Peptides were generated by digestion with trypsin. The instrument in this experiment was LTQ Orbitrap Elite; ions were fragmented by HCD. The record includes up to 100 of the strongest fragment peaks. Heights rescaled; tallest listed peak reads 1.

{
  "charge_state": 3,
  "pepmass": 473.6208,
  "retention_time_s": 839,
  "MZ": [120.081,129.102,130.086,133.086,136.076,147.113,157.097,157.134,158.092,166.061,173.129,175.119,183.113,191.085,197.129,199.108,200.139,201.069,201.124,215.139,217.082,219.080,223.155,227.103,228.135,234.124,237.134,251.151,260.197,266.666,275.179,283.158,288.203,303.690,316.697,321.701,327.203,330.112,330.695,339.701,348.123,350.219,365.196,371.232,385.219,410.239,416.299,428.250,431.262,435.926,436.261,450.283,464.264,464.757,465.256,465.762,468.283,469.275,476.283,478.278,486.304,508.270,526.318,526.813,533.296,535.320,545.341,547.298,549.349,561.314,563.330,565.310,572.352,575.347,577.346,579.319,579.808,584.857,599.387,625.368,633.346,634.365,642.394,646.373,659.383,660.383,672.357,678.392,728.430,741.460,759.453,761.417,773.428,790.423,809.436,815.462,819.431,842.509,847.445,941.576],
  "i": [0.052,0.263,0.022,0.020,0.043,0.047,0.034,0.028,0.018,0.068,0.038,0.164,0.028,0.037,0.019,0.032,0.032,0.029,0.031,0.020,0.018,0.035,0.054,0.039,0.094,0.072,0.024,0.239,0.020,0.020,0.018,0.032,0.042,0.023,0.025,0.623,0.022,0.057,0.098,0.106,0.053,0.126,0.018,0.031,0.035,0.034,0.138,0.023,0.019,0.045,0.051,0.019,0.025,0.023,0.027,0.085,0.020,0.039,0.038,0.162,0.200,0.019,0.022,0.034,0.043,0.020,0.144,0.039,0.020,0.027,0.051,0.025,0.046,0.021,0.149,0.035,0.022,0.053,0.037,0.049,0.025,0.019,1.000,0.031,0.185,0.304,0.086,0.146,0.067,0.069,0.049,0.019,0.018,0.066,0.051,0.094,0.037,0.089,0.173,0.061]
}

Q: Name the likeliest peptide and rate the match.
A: LHVQVTVPEKIR (0.99)

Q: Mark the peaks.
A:
642.394,y5
321.701,y5^2
660.383,b6-H2O
251.151,b2
175.119,y1
478.278,b4
577.346,b5
678.392,b6
545.341,y4
416.299,y3
350.219,b3
339.701,b6^2
330.695,b6-H2O^2
228.135,internal-VQ
842.509,y7
741.460,y6
941.576,y8
223.155,a2
584.857,y10^2
436.261,y11^3 iso1
625.368,y5-NH3
759.453,b7-H2O
435.926,y11^3
288.203,y2
227.103,internal-PE
173.129,internal-VT-CO
526.813,y9-NH3^2
199.108,internal-PE-CO
200.139,y3-NH3^2
371.232,y6^2
201.124,internal-VT
183.113,internal-VT-H2O
464.264,internal-HVQV
237.134,internal-HV
428.250,internal-VQVT
327.203,internal-VQV
526.318,y9-H2O^2
535.320,y9^2
468.283,internal-PEKI
549.349,a5
197.129,internal-VP
450.283,a4
158.092,y1-NH3
365.196,internal-HVQ